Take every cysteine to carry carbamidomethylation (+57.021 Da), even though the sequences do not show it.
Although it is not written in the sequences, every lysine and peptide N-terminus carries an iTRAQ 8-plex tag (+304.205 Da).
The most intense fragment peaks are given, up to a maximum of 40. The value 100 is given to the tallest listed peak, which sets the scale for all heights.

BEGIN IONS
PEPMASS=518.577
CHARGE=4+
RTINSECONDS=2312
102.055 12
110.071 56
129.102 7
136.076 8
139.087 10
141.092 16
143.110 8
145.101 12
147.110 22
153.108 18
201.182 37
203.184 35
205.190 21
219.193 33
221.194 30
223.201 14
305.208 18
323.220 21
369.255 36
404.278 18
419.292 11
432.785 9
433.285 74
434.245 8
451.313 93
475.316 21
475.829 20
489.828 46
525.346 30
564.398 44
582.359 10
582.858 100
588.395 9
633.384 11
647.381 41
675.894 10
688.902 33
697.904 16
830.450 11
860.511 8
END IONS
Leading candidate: KQLADETLLK, probability 99%
Theoretical neutral mass: 2070.2817 Da; Backbone bonds with an ion: 9 of 9; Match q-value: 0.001; Residues the ladder does not order: none
Peaks accounted for:
ion	m/z
immonium E	102.055
cleaved tag	305.208
b1^2	369.255
b2^2	433.285
y1	451.313
b3^2	489.828
b4^2	525.346
y2	564.398
b5^2	582.858
b6^2	647.381
b7-18^2	688.902
b7^2	697.904

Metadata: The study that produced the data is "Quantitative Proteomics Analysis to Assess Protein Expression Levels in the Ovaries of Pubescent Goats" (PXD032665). Sampled organism(s): Capra hircus. Recorded for this sample: strain: Anhui white goat; material: ovary; itraq mix: prepubertal and pubertal ovaries. The proteins underwent trypsin digestion. The instrument was Q Exactive HF.